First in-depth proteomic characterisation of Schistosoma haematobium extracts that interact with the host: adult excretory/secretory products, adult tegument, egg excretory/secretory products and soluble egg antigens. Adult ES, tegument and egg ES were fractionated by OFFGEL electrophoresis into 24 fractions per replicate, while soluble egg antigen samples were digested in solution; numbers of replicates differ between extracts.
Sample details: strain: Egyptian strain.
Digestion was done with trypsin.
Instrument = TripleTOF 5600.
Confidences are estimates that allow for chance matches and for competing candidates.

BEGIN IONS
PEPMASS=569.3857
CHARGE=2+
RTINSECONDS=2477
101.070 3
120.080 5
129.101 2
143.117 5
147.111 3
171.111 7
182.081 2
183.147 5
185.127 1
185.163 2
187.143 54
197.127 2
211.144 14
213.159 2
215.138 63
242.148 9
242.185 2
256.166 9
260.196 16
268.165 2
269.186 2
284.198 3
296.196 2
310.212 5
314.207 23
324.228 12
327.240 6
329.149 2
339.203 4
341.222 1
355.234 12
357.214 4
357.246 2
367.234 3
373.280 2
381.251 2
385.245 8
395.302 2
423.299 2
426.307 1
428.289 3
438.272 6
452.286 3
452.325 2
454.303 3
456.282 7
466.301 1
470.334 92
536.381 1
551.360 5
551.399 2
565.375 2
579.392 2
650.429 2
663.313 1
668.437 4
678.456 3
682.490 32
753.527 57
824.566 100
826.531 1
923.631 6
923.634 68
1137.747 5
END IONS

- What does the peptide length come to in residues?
  Residue count: 11.

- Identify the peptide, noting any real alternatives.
  1. TLVAALVPIIK (high, 99%)

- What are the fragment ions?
  y_8 = 824.566; y_4 = 470.334; b_2 = 215.138; y_7 = 753.527; a_2 = 187.143; y_6 = 682.490; b_3 = 314.207; y_2 = 260.196; internal PI = 211.144; internal LVAA = 355.234; internal PII = 324.228; internal AAL = 256.166; internal VAA = 242.148; b_4 = 385.245; b_5 = 456.282; internal VA = 171.111; y_9 = 923.631; b_5-H2O = 438.272; internal VA-CO = 143.117; b_6-H2O = 551.360; internal LVP = 310.212; b_7 = 668.437; internal LVA = 284.198; b_4-H2O = 367.234; y_1 = 147.111; a_5 = 428.289; internal LV = 213.159; internal LVPI = 423.299; b_3-H2O = 296.196; b_7-H2O = 650.429; y_3 = 373.280; internal ALVP = 381.251; y_2-H2O = 242.185; b_2-H2O = 197.127; y_4-H2O = 452.325; y_1-H2O = 129.101; internal AL = 185.127

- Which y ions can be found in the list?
  y1, y2, y3, y4, y6, y7, y8 and y9.

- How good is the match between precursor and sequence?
  +3.1 ppm, based on a calculated m/z of 569.3839.

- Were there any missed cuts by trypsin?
  No, none.